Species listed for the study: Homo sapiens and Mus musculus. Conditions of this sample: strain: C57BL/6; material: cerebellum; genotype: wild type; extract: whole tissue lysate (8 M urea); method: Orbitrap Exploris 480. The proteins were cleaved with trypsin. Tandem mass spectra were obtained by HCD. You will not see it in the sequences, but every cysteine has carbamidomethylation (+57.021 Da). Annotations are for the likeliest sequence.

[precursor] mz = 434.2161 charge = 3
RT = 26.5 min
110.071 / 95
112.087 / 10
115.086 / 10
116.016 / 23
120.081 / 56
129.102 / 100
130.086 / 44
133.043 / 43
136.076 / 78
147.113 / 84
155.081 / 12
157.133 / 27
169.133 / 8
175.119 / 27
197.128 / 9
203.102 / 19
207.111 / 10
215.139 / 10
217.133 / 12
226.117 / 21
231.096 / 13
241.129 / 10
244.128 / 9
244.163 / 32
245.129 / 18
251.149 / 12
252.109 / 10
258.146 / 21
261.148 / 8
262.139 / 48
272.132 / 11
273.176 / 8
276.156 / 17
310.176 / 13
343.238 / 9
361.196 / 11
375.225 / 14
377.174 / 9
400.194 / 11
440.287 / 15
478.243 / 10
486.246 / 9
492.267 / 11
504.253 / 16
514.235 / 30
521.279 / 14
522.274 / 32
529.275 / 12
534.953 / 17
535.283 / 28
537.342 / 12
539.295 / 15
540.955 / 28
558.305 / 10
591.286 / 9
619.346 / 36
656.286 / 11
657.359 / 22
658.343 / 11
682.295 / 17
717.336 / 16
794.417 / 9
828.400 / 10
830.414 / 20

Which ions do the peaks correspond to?
147.113 = y1 +K | 276.156 = y2 +E | 375.225 = y3 +V | 619.346 = y5 +PF | 310.176 = y5++ | 522.274 = b4 | 682.295 = b5 +C | 129.102 = y1-H2O | 130.086 = y1-NH3 | 258.146 = y2-H2O | 591.286 = y9-H2O++ | 241.129 = b2-NH3 | 504.253 = b4-H2O | 112.087 = imm. R-NH3 | 120.081 = imm. F | 133.043 = imm. C(cam) | 136.076 = imm. Y

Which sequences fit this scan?
TRYTCPFVEK
P(correct): 99%

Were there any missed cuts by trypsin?
Total missed: 1 (after R2).